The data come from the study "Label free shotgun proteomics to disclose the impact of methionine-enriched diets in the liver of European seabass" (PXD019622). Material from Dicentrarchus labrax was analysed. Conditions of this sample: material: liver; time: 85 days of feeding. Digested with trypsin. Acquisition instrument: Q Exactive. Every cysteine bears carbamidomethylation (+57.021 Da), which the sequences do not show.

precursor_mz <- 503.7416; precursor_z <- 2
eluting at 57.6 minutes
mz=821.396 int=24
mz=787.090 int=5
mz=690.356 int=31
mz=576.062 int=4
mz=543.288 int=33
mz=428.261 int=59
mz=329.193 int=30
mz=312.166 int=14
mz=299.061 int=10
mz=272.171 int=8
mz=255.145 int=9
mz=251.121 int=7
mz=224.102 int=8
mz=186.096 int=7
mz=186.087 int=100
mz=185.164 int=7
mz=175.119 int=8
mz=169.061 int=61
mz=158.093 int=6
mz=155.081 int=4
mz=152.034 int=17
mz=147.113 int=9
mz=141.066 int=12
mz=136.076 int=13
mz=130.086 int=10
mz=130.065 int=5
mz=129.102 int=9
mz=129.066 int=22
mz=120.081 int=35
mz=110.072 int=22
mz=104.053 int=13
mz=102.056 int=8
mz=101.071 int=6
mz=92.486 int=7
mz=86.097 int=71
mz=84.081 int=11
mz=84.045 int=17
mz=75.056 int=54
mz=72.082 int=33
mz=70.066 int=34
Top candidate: GQMFDVGPR
Certainty: high
Modified residues: none; Elemental formula: C43H67N13O13S; Theoretical neutral mass: 1005.4702 Da; Matched intensity: 62%; Cleavages seen: 7 of 8; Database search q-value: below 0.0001; Protein match: Mitogen-activated protein kinase (mapk3, A0A8C4IMB3); Residues: 53-61; Protein's organism: Dicentrarchus labrax; Residues the ladder does not order: G1-Q2
Fragment ions: 70.066 imm P | 72.082 imm V | 84.045 imm Q-NH3 | 101.071 imm Q | 104.053 imm M | 120.081 imm F | 155.081 int GP | 158.093 a2 | 169.061 b2-NH3 | 175.119 y1 | 186.087 b2 | 255.145 y2-NH3 | 272.171 y2 | 312.166 y3-NH3 | 329.193 y3 | 428.261 y4 | 543.288 y5 | 690.356 y6 | 821.396 y7